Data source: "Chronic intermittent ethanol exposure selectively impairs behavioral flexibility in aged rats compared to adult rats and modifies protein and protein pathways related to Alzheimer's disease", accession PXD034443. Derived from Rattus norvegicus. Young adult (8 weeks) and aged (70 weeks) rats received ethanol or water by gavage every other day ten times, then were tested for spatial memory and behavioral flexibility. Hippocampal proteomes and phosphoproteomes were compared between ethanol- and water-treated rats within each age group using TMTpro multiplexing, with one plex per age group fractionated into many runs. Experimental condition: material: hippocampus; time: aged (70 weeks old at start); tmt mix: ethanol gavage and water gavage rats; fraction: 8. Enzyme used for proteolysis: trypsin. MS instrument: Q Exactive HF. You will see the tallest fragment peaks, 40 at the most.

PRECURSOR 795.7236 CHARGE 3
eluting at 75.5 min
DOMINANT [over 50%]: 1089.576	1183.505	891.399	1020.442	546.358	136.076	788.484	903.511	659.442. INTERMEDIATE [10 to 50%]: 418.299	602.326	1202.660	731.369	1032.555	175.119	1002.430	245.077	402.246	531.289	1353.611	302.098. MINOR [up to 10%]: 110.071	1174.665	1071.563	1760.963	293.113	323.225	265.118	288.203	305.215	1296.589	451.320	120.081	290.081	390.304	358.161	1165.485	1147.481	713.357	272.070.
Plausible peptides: {"[TMTpro]-IQLEDEGLYEC[Carbamidomethyl]EAENIR": "99%"}
Modified residues: a TMTpro tag on the N-terminus and carbamidomethylation on C11
Chemical formula: C95[13C]7H162N24[15N]2O37S
Calculated mass: 2384.1490 Da
Explained intensity: 95%
Backbone bonds with an ion: 16 of 16
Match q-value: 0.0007
Source protein: Contactin-1 (Cntn1, Q63198)
Position in protein: 300-316
Protein's organism: Rattus norvegicus
Measured neutral mass: 2384.149 Da
Cleavage: one end was not made by the enzyme
Residues the ladder does not order: none
Fragment matches: 175.119 is y1 | 288.203 is y2 | 402.246 is y3 | 531.289 is y4 | 602.326 is y5 | 731.369 is y6 | 891.399 is y7 | 1020.442 is y8 | 1183.505 is y9 | 1296.589 is y10 | 1353.611 is y11 | 418.299 is b1 | 546.358 is b2 | 659.442 is b3 | 788.484 is b4 | 903.511 is b5 | 1032.555 is b6 | 1089.576 is b7 | 1202.660 is b8 | 713.357 is y6-H2O | 1002.430 is y8-H2O | 1165.485 is y9-H2O | 1071.563 is b7-H2O | 390.304 is a1 | 1174.665 is a8 | 245.077 is int. ED | 265.118 is int. YE-CO | 272.070 is int. EC[Carbamidomethyl]-H2O | 290.081 is int. EC[Carbamidomethyl] | 293.113 is int. YE | 302.098 is int. DEG | 358.161 is int. LED | 136.076 is imm. Y | 305.215 is tag ion